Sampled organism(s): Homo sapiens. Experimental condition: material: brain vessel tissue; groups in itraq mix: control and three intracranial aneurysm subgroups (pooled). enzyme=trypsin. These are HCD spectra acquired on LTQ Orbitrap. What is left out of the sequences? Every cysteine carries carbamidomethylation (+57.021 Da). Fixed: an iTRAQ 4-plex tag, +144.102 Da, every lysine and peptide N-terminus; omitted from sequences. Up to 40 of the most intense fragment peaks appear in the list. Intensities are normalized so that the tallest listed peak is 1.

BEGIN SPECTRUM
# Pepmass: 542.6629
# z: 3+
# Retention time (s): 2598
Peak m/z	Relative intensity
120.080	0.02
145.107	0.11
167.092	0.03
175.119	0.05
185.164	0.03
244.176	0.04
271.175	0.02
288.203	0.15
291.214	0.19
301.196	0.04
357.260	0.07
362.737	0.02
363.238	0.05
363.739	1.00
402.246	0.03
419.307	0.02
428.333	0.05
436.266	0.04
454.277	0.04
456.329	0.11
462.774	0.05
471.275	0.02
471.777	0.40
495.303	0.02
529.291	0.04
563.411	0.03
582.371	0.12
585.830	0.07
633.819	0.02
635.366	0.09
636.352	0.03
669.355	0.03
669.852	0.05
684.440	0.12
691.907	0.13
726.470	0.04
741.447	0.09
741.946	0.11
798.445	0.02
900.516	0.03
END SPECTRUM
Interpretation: VLVLDTDYKK (confidence 0.99)
Modified residues: only the fixed ones
Molecular formula: C67[13C]9H128N15[15N]3O20
Theoretical neutral mass: 1624.9765 Da
Precursor error: -5.9 ppm
Intensity explained: 69%
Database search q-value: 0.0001
Protein's organism: Bos taurus
Neutral mass: 1624.967 Da
Peak labels:
ion	m/z
y1	291.214
y2	563.411
y3	726.470
y3++	363.739
y5++	471.777
y6++	529.291
y7++	585.830
y8++	635.366
y9++	691.907
b1	244.176
b2	357.260
b3	456.329
b5	684.440
b7	900.516
y5-H2O++	462.774
a3	428.333
int. YK	436.266